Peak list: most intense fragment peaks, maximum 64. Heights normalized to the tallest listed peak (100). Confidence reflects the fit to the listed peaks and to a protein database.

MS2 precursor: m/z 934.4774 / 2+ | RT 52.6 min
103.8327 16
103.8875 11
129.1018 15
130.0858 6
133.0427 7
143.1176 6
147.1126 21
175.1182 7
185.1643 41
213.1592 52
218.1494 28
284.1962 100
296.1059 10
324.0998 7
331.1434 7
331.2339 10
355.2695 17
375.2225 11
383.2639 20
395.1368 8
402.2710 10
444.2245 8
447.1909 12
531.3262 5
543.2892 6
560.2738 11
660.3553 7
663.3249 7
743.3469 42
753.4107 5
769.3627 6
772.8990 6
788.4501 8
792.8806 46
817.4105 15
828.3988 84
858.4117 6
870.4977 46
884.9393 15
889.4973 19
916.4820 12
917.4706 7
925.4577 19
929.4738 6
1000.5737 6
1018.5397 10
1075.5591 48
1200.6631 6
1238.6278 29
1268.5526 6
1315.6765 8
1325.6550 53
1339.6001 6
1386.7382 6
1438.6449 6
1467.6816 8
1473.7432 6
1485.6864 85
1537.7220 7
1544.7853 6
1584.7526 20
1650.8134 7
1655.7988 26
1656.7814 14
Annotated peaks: 284.1962 -> b3, 1485.6864 -> y13, 828.3988 -> y15(2+), 1325.6550 -> y12, 213.1592 -> b2, 1075.5591 -> y10, 792.8806 -> y14(2+), 743.3469 -> y13(2+), 185.1643 -> a2, 1238.6278 -> y11, 218.1494 -> y2, 1655.7988 -> y15, 147.1126 -> y1, 383.2639 -> b4, 1584.7526 -> y14, 889.4973 -> y8, 355.2695 -> a4, 129.1018 -> y1-H2O, 884.9393 -> y16(2+), 331.2339 -> y3, 402.2710 -> y4, 1018.5397 -> y9, 788.4501 -> y7, 444.2245 -> int. IAVC[Carbamidomethyl], 1467.6816 -> y13-H2O, 660.3553 -> y6, 1537.7220 -> b14, 663.3249 -> y12(2+), 331.1434 -> int. AVC[Carbamidomethyl], 1650.8134 -> b15, 133.0427 -> immonium C(cam), 130.0858 -> y1-NH3, 543.2892 -> b5, 769.3627 -> b14(2+)
Top hit: VIAVC[Carbamidomethyl]SYGETKEEALAK
Confidence: 99%
Mods: carbamidomethylation on C5
Formula: C81H134N20O28S
Monoisotopic mass: 1866.9397 Da
Matched intensity: 75%
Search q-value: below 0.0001
Source protein: Phosphoribosylamine--glycine ligase (purD, A0A414KYW1)
Position in protein: 385-401
Protein's organism: Bacteroides intestinalis

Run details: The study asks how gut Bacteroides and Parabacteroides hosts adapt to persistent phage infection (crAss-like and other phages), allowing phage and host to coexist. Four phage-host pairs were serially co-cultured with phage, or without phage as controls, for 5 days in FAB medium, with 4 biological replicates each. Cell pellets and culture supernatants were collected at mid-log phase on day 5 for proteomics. enzyme=trypsin. The measurements used Orbitrap Exploris 480 as the mass spectrometer and HCD for fragmentation.